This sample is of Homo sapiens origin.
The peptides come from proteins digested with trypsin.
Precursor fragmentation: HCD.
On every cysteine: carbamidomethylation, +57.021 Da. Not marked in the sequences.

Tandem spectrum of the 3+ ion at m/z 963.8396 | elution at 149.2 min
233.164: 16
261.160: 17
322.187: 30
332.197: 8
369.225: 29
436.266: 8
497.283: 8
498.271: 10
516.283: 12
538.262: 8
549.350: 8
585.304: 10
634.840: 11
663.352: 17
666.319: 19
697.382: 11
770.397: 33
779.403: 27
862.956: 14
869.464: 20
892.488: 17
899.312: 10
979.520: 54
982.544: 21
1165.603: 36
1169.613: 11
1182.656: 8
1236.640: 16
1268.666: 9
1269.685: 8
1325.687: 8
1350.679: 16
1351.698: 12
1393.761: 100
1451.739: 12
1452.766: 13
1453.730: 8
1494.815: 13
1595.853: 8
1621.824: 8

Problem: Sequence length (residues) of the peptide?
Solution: 26 residues.

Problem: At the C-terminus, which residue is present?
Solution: R (arginine).

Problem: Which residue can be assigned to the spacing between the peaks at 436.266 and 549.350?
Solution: The two peaks differ by 113.084; this matches leucine or isoleucine (L/I), residue mass 113.084.

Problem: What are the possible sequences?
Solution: KGLHLYGTQGNVGLTNAWSIIQTDFR
Chance of being right: 99%
Also possible: none in contention

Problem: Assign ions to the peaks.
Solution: [(322.187, "y2"), (436.266, "b4"), (538.262, "y4"), (549.350, "b5"), (585.304, "b11²⁺"), (634.840, "b12²⁺"), (663.352, "b13²⁺"), (666.319, "y5"), (779.403, "y6"), (862.956, "b17²⁺"), (892.488, "y7"), (979.520, "y8"), (1165.603, "y9"), (1169.613, "b11"), (1236.640, "y10"), (1268.666, "b12"), (1325.687, "b13"), (1350.679, "y11"), (1451.739, "y12"), (1621.824, "y14")]

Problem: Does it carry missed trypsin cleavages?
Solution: 1 skipped, after K1.

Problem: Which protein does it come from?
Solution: Tetraspanin-4 (TSPAN4, O14817), residues 121 to 146.

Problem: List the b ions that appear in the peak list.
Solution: b4, b5, b11, b12, b13 and b17.